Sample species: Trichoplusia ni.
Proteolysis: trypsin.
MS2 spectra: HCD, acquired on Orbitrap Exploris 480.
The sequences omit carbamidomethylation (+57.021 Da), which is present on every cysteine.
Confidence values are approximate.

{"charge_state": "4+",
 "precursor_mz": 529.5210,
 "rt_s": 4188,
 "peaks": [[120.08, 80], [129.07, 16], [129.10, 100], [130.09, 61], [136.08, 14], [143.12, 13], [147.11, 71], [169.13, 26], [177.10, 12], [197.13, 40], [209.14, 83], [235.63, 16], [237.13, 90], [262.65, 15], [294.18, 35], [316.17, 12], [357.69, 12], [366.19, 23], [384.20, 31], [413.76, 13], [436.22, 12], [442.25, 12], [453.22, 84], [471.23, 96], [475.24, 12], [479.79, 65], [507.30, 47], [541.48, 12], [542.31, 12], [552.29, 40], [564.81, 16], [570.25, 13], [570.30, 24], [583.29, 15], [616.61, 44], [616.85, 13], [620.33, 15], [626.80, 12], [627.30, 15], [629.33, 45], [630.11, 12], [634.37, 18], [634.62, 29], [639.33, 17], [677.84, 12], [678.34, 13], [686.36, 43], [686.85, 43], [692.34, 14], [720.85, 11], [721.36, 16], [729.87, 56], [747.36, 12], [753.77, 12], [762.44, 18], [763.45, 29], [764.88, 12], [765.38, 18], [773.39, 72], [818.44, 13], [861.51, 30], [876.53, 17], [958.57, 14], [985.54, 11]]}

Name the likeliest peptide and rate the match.
HVFSVSSNEDHIRAELFK
Probability: 99%

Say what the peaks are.
| m/z | ion |
|---|---|
| 120.08 | imm. F |
| 129.10 | y1-H2O |
| 130.09 | y1-NH3 |
| 147.11 | y1 |
| 209.14 | a2 |
| 237.13 | b2 |
| 294.18 | y2 |
| 366.19 | b3-H2O |
| 384.20 | b3 |
| 453.22 | b4-H2O |
| 471.23 | b4 |
| 507.30 | y8^2 |
| 542.31 | a5 |
| 552.29 | b5-H2O |
| 564.81 | y9^2 |
| 570.30 | b5 |
| 620.33 | y10-H2O^2 |
| 629.33 | y10^2 |
| 639.33 | b6-H2O |
| 677.84 | y11-NH3^2 |
| 678.34 | y11-NH3^2 13C |
| 686.36 | y11^2 |
| 721.36 | y12-NH3^2 |
| 729.87 | y12^2 |
| 763.45 | y6 |
| 764.88 | y13-NH3^2 |
| 765.38 | y13-NH3^2 13C |
| 773.39 | y13^2 |
| 876.53 | y7 |

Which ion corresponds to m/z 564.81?
m/z 564.81: y9^2, the last 9 residues (DHIRAELFK), charge 2+.